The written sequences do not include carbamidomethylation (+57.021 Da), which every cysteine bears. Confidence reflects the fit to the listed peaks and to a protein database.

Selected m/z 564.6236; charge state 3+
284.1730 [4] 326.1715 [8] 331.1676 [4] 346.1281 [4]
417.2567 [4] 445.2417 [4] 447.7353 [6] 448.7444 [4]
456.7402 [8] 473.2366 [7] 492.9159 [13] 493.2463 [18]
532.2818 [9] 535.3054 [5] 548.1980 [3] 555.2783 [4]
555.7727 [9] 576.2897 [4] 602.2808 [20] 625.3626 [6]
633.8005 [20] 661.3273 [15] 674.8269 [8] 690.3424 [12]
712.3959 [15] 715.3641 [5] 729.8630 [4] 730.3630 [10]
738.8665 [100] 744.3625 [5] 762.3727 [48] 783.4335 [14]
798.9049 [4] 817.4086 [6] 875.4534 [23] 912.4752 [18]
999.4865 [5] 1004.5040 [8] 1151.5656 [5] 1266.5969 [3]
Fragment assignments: {"y12++": 738.8665, "y6+": 762.3727, "y7+": 875.4534, "y10++": 633.8005, "internal-PLDFE": 602.2808, "b8-H2O+": 912.4752, "y12+++ isotope": 493.2463, "y5+": 661.3273, "y12+++": 492.9159, "y11++": 690.3424, "y12-NH3++": 730.3630, "y4+": 532.2818, "b8-H2O++": 456.7402, "y8+": 1004.5040, "internal-PLD": 326.1715, "internal-PLDF": 473.2366, "b7+": 817.4086, "internal-PLDFEI": 715.3641, "y9+": 1151.5656, "y6-H2O+": 744.3625, "y9++": 576.2897, "y5++": 331.1676, "y3+": 417.2567, "y12-H2O++": 729.8630, "y10+": 1266.5969}
Putative peptide: SKPLDFEITEDRNK
Assignment confidence: 0.99
Alternative assignments: none
Modified residues: none; Chemical formula: C73H118N20O26; Theoretical neutral mass: 1690.8526 Da; Precursor error: -2.2 ppm; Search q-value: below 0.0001; Precursor neutral mass: 1690.849 Da; Stretches of unproven order: S1-K2, R12-K14

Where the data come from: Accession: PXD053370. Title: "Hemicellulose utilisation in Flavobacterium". Taxon: Flavobacterium sp. F52. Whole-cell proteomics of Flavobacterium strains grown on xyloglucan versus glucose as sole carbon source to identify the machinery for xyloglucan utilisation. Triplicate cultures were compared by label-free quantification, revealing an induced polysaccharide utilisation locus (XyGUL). The sample: strain: DSM2064 (UW101); material: whole cells; medium: minimal A medium with xyloglucan. Proteolysis was carried out with trypsin. MS/MS acquired on Orbitrap Fusion.